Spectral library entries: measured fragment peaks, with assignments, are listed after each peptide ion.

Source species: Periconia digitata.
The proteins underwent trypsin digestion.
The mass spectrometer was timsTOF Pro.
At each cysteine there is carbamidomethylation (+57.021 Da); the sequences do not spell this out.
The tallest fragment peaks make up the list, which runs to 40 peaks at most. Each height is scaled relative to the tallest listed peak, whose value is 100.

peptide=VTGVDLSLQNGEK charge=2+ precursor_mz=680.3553
<pre>
[329.216,12]
[334.137,21]
[433.202,13]
[447.214,7] "y4"
[472.233,7] "b5"
[558.251,11] "y5-NH3"
[562.247,13]
[567.317,6] "b6-H2O"
[571.772,8]
[575.276,15] "y5"
[583.298,10]
[585.321,14] "b6"
[622.293,9]
[631.321,6]
[654.340,5] "b7-H2O"
[663.292,8]
[672.796,14]
[688.363,19] "y6"
[698.335,14]
[714.392,6]
[775.390,60] "y7"
[799.379,47]
[803.405,7]
[888.472,34] "y8"
[910.411,9]
[928.422,91]
[986.473,5] "y9-NH3"
[1003.501,74] "y9"
[1027.486,35]
[1142.518,66]
[1147.641,10]
[1159.588,61] "y11"
[1213.550,13]
[1257.538,5]
[1260.650,33]
[1297.609,5]
[1341.655,19]
[1343.581,25]
[1359.639,100]
[1361.607,63]
</pre>
P(correct): 99%

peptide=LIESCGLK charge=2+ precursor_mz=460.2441
<pre>
[317.215,1] "y3"
[325.112,1]
[416.121,2]
[434.128,1] "internal ESCG"
[477.239,3] "y4"
[519.216,4]
[529.201,2]
[547.210,3]
[564.276,15] "y5"
[645.354,3]
[647.339,1]
[648.316,2]
[660.294,1] "b6"
[675.306,12] "y6-H2O"
[685.228,1]
[693.318,100] "y6"
[733.361,2]
[758.428,1]
[788.395,1] "y7-H2O"
[806.403,34] "y7"
[809.405,1]
</pre>
P(correct): 99%

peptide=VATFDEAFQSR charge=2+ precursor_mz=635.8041
<pre>
[254.147,7] "b3-H2O"
[400.163,6]
[488.181,6]
[490.184,7]
[510.297,6]
[513.752,7]
[537.275,16] "y4"
[550.751,12] "y9++"
[565.249,10]
[577.746,8]
[584.308,12]
[608.309,27] "y5"
[626.799,11] "precursor-H2O++"
[663.297,10] "b6"
[689.350,11]
[715.369,7]
[737.355,32] "y6"
[743.435,7]
[765.390,6]
[769.417,8]
[783.502,7]
[809.412,9]
[818.396,18]
[852.378,100] "y7"
[896.451,10]
[965.467,6]
[982.594,9]
[999.448,61] "y8"
[1009.467,11] "b9"
[1057.598,25]
[1062.518,43]
[1082.483,24] "y9-H2O"
[1100.492,33] "y9"
[1141.532,12]
[1159.576,72]
[1171.524,15] "y10"
[1233.536,10]
[1235.560,10]
[1253.580,43]
[1272.585,59]
</pre>
P(correct): 99%

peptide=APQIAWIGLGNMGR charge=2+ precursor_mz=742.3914
<pre>
[410.236,31] "b4"
[534.246,12] "y5"
[537.236,12]
[539.284,8]
[596.314,9] "internal PQIAW"
[602.301,15]
[608.278,11]
[636.787,11]
[637.344,10]
[651.369,10]
[658.349,18] "y12++"
[685.354,10]
[698.271,10]
[704.342,20] "y7"
[706.868,31] "y13++"
[716.393,12]
[730.251,8]
[733.383,18] "precursor-H2O++"
[744.232,15]
[744.379,11]
[755.322,9]
[770.455,9]
[780.441,9] "b7"
[792.387,8]
[817.432,31] "y8"
[824.506,27]
[865.464,25]
[919.277,10]
[955.566,8]
[978.457,9]
[1003.511,9] "y9"
[1004.505,33]
[1046.427,10]
[1074.557,22] "y10"
[1211.702,8]
[1298.649,9] "y12-NH3"
[1329.738,10]
[1440.650,23]
[1448.752,22]
[1483.767,100]
</pre>
P(correct): 99%